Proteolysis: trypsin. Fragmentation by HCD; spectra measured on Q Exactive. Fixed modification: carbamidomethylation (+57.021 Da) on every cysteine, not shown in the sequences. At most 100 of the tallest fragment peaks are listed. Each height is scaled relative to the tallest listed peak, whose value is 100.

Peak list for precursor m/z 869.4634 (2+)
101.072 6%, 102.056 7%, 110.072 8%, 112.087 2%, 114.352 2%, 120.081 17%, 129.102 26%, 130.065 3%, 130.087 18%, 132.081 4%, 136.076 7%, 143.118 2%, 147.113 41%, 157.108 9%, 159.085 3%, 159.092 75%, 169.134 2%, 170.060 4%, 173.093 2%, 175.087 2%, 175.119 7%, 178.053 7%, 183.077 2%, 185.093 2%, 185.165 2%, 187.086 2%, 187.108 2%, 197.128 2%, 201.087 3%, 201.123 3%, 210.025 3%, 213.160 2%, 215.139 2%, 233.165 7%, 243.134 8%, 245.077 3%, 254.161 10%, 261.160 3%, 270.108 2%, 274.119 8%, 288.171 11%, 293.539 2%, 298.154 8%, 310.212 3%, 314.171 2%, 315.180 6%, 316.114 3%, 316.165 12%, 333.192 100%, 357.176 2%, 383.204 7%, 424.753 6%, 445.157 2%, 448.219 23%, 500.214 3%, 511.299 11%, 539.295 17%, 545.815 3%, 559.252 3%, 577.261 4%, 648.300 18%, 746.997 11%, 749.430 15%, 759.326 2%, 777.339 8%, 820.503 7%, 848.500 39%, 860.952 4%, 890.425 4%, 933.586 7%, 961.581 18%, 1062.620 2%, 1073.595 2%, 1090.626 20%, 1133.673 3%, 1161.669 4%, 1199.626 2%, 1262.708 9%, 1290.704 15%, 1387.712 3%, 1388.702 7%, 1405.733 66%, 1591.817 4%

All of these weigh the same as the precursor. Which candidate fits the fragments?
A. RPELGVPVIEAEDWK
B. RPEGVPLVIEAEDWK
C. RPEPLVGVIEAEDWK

Candidate B, RPEGVPLVIEAEDWK. Matches among the b and y ions: 19 for A, 21 for B and 19 for C.

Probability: 99%
Peak annotations:
147.113	y1
333.192	y2
448.219	y3
577.261	y4
648.300	y5
777.339	y6
890.425	y7
1199.626	y10
254.161	b2
383.204	b3
539.295	b5
749.430	b7
848.500	b8
424.753	b8(2+)
961.581	b9
1090.626	b10
545.815	b10(2+)
1161.669	b11
1290.704	b12
1405.733	b13
1591.817	b14
129.102	y1-H2O
130.087	y1-NH3
315.180	y2-H2O
316.165	y2-NH3
559.252	y4-H2O
759.326	y6-H2O
1073.595	b10-NH3
1387.712	b13-H2O
1388.702	b13-NH3
511.299	a5
820.503	a8
933.586	a9
1133.673	a11
1262.708	a12
860.952	prec-NH3(2+)
169.134	int. VP-CO
173.093	int. EA-CO
183.077	int. EA-H2O
185.165	int. LV-CO
197.128	int. VP
201.087	int. EA
213.160	int. LV
215.139	int. IE-CO
243.134	int. IE
245.077	int. ED
310.212	int. VPL
314.171	int. IEA
316.114	int. AED
445.157	int. EAED
102.056	Imm-E
112.087	Imm-R-NH3
159.092	Imm-W